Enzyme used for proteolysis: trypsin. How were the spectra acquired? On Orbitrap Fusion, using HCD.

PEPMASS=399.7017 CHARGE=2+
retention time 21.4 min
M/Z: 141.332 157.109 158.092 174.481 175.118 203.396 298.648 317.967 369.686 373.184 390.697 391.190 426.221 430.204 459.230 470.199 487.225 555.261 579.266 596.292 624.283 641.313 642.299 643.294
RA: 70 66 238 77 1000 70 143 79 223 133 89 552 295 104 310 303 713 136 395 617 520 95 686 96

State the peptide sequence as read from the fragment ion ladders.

The precursor at m/z 399.7017 with charge 2+ has a neutral mass of 797.389 Da.

y ladder (C-terminus first), start = water + proton (19.018):
y1 175.118: +156.100 = R
y 426.221: +251.103 = a gap that could be H + N
y 555.261: +129.040 = E
y 642.299: +87.038 = S
The gap from the last y ion to the whole peptide (MH+) is 156.10, which corresponds to R

b ions read from the N-terminal end; the starting point is a proton (1.007):
b 373.184: +372.177 = perhaps W + W
b 430.204: +57.020 = G
b 487.225: +57.021 = G
b 624.283: +137.058 = H
From the last b ion to the whole peptide (MH+, less water): 156.10 = R

The peptide that matches is RSEGGHR, with a calculated mass of 797.389 Da.

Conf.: 99%
Peaks accounted for: 175.118: y1 +R, 426.221: y4 +GGH, 555.261: y5 +E, 642.299: y6 +S, 373.184: b3 +RSE, 430.204: b4 +G, 487.225: b5 +G, 624.283: b6 +H, 157.109: y1-H2O, 158.092: y1-NH3, 470.199: b5-NH3, 459.230: a5, 596.292: a6, 390.697: precursor-H2O²⁺, 391.190: precursor-NH3²⁺